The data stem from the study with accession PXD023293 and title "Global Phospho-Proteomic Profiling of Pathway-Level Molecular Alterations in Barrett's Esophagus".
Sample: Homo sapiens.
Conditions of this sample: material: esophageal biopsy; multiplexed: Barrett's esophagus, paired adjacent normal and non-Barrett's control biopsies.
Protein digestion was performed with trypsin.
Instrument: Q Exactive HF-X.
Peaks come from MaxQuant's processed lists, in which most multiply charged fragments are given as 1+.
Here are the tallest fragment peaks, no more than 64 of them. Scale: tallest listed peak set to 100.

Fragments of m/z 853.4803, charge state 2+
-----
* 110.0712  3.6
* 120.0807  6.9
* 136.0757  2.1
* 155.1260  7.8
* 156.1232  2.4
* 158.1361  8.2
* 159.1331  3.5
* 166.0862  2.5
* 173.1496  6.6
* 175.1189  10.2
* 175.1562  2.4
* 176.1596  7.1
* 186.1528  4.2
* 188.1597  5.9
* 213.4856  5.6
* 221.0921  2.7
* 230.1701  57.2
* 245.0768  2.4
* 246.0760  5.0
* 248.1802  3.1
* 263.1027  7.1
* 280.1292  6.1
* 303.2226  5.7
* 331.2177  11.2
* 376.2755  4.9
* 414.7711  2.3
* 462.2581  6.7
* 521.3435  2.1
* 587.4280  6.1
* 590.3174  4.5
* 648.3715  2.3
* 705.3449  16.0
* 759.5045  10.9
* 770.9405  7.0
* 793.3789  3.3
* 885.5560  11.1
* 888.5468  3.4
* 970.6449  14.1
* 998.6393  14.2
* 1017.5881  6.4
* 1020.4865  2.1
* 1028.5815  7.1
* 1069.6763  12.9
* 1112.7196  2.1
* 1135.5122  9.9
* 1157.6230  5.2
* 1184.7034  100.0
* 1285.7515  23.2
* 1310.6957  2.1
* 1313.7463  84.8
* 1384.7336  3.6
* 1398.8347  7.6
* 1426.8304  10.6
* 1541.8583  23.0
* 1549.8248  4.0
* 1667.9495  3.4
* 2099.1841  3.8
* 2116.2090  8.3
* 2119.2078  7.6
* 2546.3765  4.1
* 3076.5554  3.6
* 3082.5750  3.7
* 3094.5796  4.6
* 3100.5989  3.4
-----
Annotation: 166.0862 is y1 +F, 280.1292 is y2 +N, 587.4280 is b1 +(tmt)-K(tmt), 885.5560 is b5, 998.6393 is b6 +L, 1069.6763 is b7 +A, 1184.7034 is b8 +D, 1313.7463 is b9 +E, 1426.8304 is b10 +I, 770.9405 is b11(2+) +N, 263.1027 is y2-NH3, 648.3715 is b9-H2O(2+), 970.6449 is a6, 1285.7515 is a9, 1398.8347 is a10, 245.0768 is DE internal, 120.0807 is immonium F, 230.1701 is intact tag
Best candidate: (tmt)-K(tmt)GPSGLADEINF 0.99
PTMs: a TMT 6/10/11-plex tag on the N-terminus and a TMT 6/10/11-plex tag on K1
Elemental formula: C71[13C]8H126N16[15N]2O23
Mass error: +0.5 ppm
Intensity explained: 59%
Backbone bonds with an ion: 8 of 11
Organism: Homo sapiens
Termini: one end was not made by the enzyme
Residues the ladder does not order: G2-G5